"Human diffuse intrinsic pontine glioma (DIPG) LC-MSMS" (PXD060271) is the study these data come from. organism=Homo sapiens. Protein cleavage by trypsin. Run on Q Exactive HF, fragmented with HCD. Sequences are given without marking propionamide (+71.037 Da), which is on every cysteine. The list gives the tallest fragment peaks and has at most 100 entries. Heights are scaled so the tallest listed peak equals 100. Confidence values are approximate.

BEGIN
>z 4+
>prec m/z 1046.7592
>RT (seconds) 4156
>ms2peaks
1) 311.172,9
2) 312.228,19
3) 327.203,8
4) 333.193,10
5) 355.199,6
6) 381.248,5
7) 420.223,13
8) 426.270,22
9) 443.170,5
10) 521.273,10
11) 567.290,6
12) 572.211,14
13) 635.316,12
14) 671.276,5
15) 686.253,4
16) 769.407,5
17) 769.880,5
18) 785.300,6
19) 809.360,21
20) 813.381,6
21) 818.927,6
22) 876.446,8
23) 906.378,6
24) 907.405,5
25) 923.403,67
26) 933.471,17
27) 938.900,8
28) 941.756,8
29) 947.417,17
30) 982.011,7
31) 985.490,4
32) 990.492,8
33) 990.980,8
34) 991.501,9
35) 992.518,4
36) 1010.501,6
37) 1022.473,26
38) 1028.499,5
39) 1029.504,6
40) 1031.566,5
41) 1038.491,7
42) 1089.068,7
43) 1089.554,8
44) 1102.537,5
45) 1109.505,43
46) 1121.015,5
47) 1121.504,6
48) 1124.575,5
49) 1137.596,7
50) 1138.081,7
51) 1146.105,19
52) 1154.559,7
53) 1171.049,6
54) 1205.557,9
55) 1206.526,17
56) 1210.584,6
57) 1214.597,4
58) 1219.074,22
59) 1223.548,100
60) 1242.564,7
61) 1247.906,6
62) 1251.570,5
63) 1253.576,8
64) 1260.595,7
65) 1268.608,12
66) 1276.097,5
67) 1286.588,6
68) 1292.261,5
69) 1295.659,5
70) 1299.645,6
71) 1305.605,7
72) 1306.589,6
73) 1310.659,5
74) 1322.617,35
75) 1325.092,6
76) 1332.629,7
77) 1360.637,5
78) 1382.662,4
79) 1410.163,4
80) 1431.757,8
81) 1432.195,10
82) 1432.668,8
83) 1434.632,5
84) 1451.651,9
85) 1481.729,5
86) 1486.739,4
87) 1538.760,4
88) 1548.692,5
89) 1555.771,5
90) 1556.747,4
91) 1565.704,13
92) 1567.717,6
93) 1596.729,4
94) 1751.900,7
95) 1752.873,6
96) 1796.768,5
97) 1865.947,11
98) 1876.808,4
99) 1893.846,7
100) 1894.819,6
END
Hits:
* VVLNPVNAGQPLHASSHQLVDNPGCNEVNSVNCNTSWK (very strong)
Chemical formula: C177H279N55O59S2 | Calculated monoisotopic mass: 4182.9964 Da | Error: +2.7 ppm | Cleavages seen: 19 of 37 | Source protein: Inositol 1,4,5-trisphosphate-gated calcium channel ITPR1 (ITPR1, Q14643) | Residues the ladder does not order: V1-L3, P5-Q10, P11-V20, G24-C25, W37-K38
Assigned peaks: 1223.548 [y10]; 923.403 [y7]; 1109.505 [y9]; 1322.617 [y11]; 1022.473 [y8]; 426.270 [b4]; 809.360 [y6]; 1146.105 [b22^2]; 312.228 [b3]; 947.417 [y16^2]; 1206.526 [y10-NH3]; 572.211 [internal PGCNE]; 1565.704 [y13]; 420.223 [y3]; 635.316 [y5]; 521.273 [y4]; 333.193 [y2]; 1451.651 [y12]; 311.172 [internal NPV]; 938.900 [y16-NH3^2]; 1253.576 [y34^3]; 327.203 [internal VLN]; 1305.605 [y11-NH3]; 1137.596 [b22-NH3^2]; 1089.068 [b21^2]; 1893.846 [y16]; 906.378 [y7-NH3]; 567.290 [internal PVNAGQ]; 1031.566 [b20^2]; 1548.692 [y13-NH3]; 1434.632 [y12-NH3]; 443.170 [internal NPGC]; 1796.768 [y15]; 1596.729 [y28^2]; 1876.808 [y16-NH3]